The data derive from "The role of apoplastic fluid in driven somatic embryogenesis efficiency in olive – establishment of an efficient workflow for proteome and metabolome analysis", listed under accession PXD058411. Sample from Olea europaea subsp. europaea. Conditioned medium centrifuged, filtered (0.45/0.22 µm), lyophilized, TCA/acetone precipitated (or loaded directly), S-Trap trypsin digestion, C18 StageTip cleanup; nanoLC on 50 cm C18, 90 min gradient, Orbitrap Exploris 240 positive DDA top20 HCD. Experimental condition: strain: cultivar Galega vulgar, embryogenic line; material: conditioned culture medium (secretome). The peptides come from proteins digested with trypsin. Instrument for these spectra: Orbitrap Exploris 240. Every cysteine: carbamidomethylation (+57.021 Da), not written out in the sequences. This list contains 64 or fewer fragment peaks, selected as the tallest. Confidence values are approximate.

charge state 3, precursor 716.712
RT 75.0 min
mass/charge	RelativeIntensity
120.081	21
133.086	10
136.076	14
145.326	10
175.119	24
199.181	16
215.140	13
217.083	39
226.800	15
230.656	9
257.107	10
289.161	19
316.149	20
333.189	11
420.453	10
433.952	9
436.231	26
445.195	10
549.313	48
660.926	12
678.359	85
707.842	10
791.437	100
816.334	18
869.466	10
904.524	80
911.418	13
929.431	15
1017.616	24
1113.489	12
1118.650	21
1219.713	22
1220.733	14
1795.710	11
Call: TDVEAANDLTTLLIEIFNR, high
PTMs: none
Chemical formula: C94H154N24O33
Monoisotopic mass: 2147.1110 Da
Matched intensity: 78%
Bonds covered: 14 of 18
Observed mass: 2147.114 Da
Explained peaks: 175.12 = y1 | 289.16 = y2 | 436.23 = y3 | 549.31 = y4 | 678.36 = y5 | 791.44 = y6 | 904.52 = y7 | 1017.62 = y8 | 1118.65 = y9 | 1219.71 = y10 | 217.08 = b2 | 316.15 = b3 | 445.20 = b4 | 816.33 = b8 | 929.43 = b9 | 911.42 = b9-H2O | 1113.49 = b11-H2O | 215.14 = internal-LT | 120.08 = Imm-F